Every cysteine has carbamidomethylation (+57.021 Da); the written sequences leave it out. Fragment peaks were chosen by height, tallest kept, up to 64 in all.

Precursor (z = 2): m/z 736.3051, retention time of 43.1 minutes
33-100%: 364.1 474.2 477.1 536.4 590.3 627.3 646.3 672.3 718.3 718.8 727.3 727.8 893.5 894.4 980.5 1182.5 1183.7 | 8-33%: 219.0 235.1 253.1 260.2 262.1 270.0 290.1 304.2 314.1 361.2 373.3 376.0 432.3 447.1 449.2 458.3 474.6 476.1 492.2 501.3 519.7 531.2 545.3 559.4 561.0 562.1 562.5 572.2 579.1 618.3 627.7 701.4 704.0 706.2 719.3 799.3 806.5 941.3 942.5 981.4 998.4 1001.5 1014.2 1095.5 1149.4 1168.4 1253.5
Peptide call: FAASDSSCDGGLER (confidence 0.99)
Modifications: only the fixed ones | Chemical formula: C58H90N18O25S | Monoisotopic mass: 1470.6045 Da | Mass error: -6.0 ppm | Intensity explained: 35% | Backbone bonds with an ion: 10 of 13 | Protein's organism: Prymnesium parvum | Observed mass: 1470.596 Da
Labelled peaks: {"y9+": 980.5, "y4+": 474.2, "p-H2O++": 727.3, "y12++": 627.3, "y8+": 893.5, "y11+": 1182.5, "y6+": 646.3, "y5+": 531.2, "y7+": 806.5, "y12+": 1253.5, "b5+": 492.2, "b12+": 1168.4, "b10+": 998.4, "b2+": 219.0, "a3+": 262.1, "b3+": 290.1, "y2+": 304.2, "y8++": 447.1, "y10+": 1095.5, "y9+ isotope": 981.4, "b9+": 941.3, "b6+": 579.1}

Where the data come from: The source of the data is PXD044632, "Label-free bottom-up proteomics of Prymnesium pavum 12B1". Organism of origin: Prymnesium parvum. Sample details: strain: 12B1; material: lyophilized cell pellet; extract: tryptic peptides (urea/SDS lysate). The proteins underwent trypsin digestion. The peptide ions were fragmented by CID; the mass spectrometer was Orbitrap Fusion. Fragment tolerance: 0.5 m/z.